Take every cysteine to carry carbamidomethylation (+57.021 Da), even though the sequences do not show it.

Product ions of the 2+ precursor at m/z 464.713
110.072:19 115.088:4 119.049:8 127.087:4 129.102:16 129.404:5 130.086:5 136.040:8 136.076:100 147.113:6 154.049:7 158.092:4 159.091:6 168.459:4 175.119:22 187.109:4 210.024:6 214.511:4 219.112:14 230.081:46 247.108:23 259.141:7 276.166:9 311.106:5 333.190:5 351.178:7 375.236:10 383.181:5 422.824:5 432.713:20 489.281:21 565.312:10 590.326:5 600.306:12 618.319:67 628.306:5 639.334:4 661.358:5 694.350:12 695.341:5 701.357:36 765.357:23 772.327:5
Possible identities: {"YM[Oxidation]ENVTR": "99%"}
PTMs: oxidation on M2 | Molecular formula: C38H61N11O14S | Backbone bonds with an ion: 6 of 6 | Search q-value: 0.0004 | Measured neutral mass: 927.411 Da
Peak identities: y1+ (175.119), y2+ (276.166), y3+ (375.236), y4+ (489.281), y5+ (618.319), y6+ (765.357), y6++ (383.181), b2+ (311.106), y1-NH3+ (158.092), y2-NH3+ (259.141), y5-H2O+ (600.306), y6-CH4SO+ (701.357), b2-CH4SO+ (247.108), p-CH4SO++ (432.713), immonium Y (136.076)

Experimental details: Protease for the digest: trypsin.